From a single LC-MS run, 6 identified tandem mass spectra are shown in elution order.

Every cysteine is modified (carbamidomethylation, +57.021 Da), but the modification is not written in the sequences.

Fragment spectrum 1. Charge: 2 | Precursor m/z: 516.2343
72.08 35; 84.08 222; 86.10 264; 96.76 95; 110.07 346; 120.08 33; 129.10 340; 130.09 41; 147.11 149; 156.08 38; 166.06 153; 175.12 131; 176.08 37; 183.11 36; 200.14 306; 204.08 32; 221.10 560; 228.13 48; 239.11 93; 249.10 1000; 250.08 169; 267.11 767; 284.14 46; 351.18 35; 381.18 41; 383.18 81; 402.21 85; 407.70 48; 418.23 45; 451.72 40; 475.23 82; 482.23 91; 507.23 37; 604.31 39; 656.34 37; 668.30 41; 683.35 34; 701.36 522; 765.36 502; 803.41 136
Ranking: {"EHPWTSM(ox)K": "very strong"}
Annotated peaks: imm. K-NH3 at 84.08; imm. H at 110.07; y1-H2O at 129.10; y1-NH3 at 130.09; y1 at 147.11; a2 at 239.11; b2-H2O at 249.10; b2 at 267.11; int PW at 284.14; y6-CH4SO++ at 351.18; y3 at 381.18; y6++ at 383.18; y4-CH4SO at 418.23; y7++ at 451.72; y4 at 482.23; p-H2O++ at 507.23; y5 at 668.30; y6-CH4SO at 701.36; y6 at 765.36

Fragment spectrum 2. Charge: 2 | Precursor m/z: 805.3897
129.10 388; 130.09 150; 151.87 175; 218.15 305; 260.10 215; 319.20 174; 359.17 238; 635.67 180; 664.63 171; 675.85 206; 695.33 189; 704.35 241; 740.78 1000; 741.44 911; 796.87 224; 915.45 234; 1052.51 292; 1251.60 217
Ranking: {"AMGVAQHHDSVTGTAK": "strong"}
Annotated peaks: y1-H2O at 129.10; y1-NH3 at 130.09; y2 at 218.15; b3 at 260.10; y3 at 319.20; b4 at 359.17; y13++ at 675.85; b7 at 695.33; y14++ at 704.35; p-NH3++ at 796.87; y9 at 915.45; y10 at 1052.51; y12 at 1251.60

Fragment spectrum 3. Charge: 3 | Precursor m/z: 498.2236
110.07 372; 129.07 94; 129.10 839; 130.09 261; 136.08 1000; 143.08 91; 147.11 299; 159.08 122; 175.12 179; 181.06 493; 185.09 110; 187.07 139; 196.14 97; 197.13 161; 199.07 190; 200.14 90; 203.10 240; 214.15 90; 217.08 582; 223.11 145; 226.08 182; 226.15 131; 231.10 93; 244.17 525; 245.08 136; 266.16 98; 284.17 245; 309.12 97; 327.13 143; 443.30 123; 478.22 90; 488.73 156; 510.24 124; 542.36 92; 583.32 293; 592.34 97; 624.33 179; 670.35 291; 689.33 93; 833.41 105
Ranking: {"ENTEGEYSGIEHK": "very strong"}
Annotated peaks: imm. H at 110.07; y1-H2O at 129.10; y1-NH3 at 130.09; imm. Y at 136.08; y1 at 147.11; b2-H2O at 226.08; y2-H2O at 266.16; y2 at 284.17; b3-H2O at 327.13; y9++ at 510.24; y5 at 583.32; y6 at 670.35; y7 at 833.41

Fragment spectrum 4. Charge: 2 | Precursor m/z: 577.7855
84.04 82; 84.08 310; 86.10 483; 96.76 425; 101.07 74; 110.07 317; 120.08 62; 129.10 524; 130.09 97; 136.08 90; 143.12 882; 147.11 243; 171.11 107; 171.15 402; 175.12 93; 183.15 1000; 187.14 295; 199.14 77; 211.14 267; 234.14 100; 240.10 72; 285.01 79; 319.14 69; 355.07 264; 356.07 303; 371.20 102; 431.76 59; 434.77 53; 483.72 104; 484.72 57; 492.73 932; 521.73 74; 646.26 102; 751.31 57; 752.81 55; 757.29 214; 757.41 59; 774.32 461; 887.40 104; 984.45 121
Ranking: {"GIPIQCDHSK": "very strong"}
Annotated peaks: imm. Q-NH3 at 84.04; imm. K-NH3 at 84.08; imm. L/I at 86.10; imm. Q at 101.07; imm. H at 110.07; y1-H2O at 129.10; y1-NH3 at 130.09; a2 at 143.12; y1 at 147.11; b2 at 171.11; int IP-CO at 183.15; int IP at 211.14; y2 at 234.14; y3 at 371.20; y8-H2O++ at 483.72; y8++ at 492.73; y5 at 646.26; int PIQCDH at 751.31; y6-NH3 at 757.29; y6 at 774.32; y7 at 887.40; y8 at 984.45

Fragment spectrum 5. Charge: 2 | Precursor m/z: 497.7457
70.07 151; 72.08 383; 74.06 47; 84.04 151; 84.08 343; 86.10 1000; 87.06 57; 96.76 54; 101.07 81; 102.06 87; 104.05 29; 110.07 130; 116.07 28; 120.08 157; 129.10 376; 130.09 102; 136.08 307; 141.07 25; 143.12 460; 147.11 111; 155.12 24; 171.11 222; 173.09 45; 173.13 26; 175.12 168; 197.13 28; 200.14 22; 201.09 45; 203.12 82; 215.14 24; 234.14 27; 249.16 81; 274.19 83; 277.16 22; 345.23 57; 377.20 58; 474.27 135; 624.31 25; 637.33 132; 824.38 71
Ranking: {"GLAEENFSK": "strong"}
Annotated peaks: imm. E-H2O at 84.04; imm. K-NH3 at 84.08; imm. L/I at 86.10; imm. N at 87.06; imm. E at 102.06; imm. F at 120.08; y1-H2O at 129.10; y1-NH3 at 130.09; a2 at 143.12; y1 at 147.11; b2 at 171.11; y2 at 234.14; y7 at 824.38

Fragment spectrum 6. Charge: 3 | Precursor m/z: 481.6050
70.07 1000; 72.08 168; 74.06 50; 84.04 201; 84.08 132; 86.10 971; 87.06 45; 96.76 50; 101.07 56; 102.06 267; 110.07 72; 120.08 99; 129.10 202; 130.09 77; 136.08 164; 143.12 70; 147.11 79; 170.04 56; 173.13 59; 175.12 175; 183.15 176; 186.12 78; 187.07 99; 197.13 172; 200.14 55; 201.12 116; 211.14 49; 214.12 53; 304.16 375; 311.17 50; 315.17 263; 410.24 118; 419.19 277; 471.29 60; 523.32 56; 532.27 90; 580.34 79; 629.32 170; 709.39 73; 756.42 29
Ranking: {"AKYPNLPSTPVQK": "strong"}
Annotated peaks: imm. P at 70.07; imm. V at 72.08; y1++ at 74.06; imm. Q-NH3 at 84.04; imm. K-NH3 at 84.08; imm. L/I at 86.10; imm. N at 87.06; imm. Q at 101.07; y1-H2O at 129.10; y1-NH3 at 130.09; imm. Y at 136.08; y1 at 147.11; int LP-CO at 183.15; int PV at 197.13; b2 at 200.14; int LP at 211.14; y4 at 471.29; y7 at 756.42

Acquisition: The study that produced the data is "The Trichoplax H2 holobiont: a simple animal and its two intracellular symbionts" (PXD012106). The sample derives from Trichoplax sp. H2. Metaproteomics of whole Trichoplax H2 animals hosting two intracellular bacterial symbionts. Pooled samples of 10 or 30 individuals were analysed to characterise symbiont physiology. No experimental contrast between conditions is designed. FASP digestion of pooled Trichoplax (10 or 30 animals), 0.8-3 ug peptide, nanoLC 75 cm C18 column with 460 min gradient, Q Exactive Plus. Experimental condition: material: whole animals. Digestion of the proteins employed trypsin. The fragmentation method was HCD.